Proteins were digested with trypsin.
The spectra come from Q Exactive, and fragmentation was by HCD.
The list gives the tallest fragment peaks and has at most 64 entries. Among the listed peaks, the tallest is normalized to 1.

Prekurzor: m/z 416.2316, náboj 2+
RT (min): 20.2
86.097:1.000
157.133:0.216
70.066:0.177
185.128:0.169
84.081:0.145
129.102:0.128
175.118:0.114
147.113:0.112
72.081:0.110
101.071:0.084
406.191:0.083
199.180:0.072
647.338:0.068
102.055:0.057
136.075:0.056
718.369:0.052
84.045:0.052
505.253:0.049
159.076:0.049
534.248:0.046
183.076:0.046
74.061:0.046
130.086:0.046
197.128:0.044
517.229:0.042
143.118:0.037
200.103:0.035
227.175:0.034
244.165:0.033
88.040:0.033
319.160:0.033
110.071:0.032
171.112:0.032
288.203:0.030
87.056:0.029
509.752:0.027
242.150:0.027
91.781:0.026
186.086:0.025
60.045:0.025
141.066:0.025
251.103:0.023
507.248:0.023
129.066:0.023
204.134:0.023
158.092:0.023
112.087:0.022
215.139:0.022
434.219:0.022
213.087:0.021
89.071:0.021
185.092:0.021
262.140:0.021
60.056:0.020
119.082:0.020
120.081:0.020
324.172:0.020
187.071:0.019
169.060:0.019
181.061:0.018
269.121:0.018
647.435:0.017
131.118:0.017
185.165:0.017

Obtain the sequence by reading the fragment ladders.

Given a precursor m/z of 416.2316 and a charge of 2+, the neutral mass equals 830.449 Da.

Series: y; read from: C-terminus; start: water plus a proton (19.018):
y1 147.113: +128.095 = K
y2 262.140: +115.027 = D
y3 319.160: +57.020 = G
y4 406.191: +87.031 = S
y5 534.248: +128.057 = Q
y6 647.338: +113.090 = L/I
y7 718.369: +71.031 = A
Between the last y ion and the whole peptide (MH+): 113.09 = L/I

Peptide matched to the spectrum: LAIQSGDK, computed mass 830.450 Da. The steps do not tell L from I, so the letters chosen there are not shown by the ladders.

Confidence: almost certain, 99%
Matched peaks:
- 86.097: immonium L/I
- 157.133: a(2)
- 185.128: b(2)
- 84.081: immonium K-NH3
- 129.102: y(1)-H2O
- 147.113: y(1)
- 101.071: immonium Q
- 406.191: y(4)
- 647.338: y(6)
- 718.369: y(7)
- 84.045: immonium Q-NH3
- 534.248: y(5)
- 130.086: y(1)-NH3
- 517.229: y(5)-NH3
- 88.040: immonium D
- 319.160: y(3)
- 242.150: int. IQ
- 60.045: immonium S
- 262.140: y(2)
- 324.172: y(6)++